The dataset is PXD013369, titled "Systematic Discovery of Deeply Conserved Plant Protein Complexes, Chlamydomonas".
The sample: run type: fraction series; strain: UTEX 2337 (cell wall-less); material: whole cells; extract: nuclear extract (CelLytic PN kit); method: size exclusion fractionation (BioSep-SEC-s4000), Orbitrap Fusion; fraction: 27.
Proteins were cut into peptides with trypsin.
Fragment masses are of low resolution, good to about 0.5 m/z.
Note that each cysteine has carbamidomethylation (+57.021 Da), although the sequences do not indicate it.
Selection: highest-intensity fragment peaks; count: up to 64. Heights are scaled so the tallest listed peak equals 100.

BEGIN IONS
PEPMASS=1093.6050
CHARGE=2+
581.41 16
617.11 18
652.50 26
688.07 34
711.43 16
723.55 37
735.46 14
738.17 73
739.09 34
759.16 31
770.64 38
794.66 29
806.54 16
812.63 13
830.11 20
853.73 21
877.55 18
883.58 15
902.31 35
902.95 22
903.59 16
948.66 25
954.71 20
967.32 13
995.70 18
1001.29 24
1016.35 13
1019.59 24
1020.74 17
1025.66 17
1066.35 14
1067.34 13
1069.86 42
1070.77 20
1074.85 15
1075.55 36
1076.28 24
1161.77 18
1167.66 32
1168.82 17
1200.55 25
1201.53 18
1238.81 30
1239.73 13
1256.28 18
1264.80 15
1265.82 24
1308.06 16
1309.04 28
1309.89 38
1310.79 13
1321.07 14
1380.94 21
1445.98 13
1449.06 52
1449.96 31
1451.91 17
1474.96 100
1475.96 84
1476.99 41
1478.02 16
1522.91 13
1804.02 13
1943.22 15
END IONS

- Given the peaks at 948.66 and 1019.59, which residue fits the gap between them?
  It works out to 70.93, which fits alanine (A) (residue mass 71.04).

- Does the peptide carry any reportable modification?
  Modifications to report: none.

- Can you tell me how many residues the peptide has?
  The peptide is 28 residues long.

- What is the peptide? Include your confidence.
  KGPPAAAAAAAAAAAAAAAAAAAAAAPK
Confidence: 99%

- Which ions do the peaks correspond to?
  581.41 → y7-H2O or b15++
617.11 → b16++
652.50 → y8-H2O or b17++
688.07 → b18++
723.55 → y9-H2O or b19++
735.46 → b9
759.16 → b20++
794.66 → y10-H2O or b21++
806.54 → b10
812.63 → y10
830.11 → b22++
877.55 → b11
883.58 → y11
948.66 → b12
954.71 → y12
1001.29 → y26++
1019.59 → b13
1020.74 → b13 isotope
1025.66 → y13
1161.77 → b15
1167.66 → y15
1168.82 → y15 isotope
1238.81 → y16
1239.73 → y16 isotope
1309.89 → y17
1310.79 → y17 isotope
1380.94 → y18
1445.98 → b19
1451.91 → y19
1522.91 → y20
1943.22 → b26

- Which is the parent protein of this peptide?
  TRUD domain-containing protein (CHLRE_01g007651v5, A0A2K3E560), residues 644 to 671.

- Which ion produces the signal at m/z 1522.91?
  The identity of the m/z 1522.91 peak is y20: the last 20 residues (AAAAAAAAAAAAAAAAAAPK), charge 1+.

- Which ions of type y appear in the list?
  y10, y11, y12, y13, y15, y16, y17, y18, y19, y20 and y26.